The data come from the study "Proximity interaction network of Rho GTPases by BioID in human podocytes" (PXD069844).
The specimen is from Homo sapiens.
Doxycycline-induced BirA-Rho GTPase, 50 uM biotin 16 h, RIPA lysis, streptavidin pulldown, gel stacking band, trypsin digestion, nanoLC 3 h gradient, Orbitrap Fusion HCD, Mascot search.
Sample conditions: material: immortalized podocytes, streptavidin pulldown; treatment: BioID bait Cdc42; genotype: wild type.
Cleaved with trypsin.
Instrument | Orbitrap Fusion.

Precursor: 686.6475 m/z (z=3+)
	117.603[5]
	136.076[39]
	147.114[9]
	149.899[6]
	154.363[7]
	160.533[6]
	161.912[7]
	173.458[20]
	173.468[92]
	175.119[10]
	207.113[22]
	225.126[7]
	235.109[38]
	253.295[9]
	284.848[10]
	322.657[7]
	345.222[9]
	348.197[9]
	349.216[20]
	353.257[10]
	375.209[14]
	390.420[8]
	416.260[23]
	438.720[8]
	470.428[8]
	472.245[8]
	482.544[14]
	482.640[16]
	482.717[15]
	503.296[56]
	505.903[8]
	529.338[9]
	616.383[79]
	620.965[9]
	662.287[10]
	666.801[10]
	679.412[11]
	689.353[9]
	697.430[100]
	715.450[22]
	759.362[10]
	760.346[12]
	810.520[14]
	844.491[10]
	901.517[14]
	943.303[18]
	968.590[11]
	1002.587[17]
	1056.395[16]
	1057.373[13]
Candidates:
1. C[Carboxymethyl]DSC[Carboxymethyl]RDFITGEVISALGR | confident, 99%
Calculated mass: 2056.9194 Da | Intensity explained: 41% | Bond coverage: 10 of 17 | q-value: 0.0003 | From protein: Actin-binding LIM protein 3 (ABLIM3, O94929) | Residues: 82-99 | Measured neutral mass: 2056.921 Da | Residues the ladder does not order: C1-F7, L16-G17
Assignments: y1 175.119, y3 345.222, y7-H2O(2+) 349.216, y4 416.260, y5 503.296, y6 616.383, y7-H2O 697.430, y7 715.450, y8 844.491, y9 901.517, b7 943.303, b8 1056.395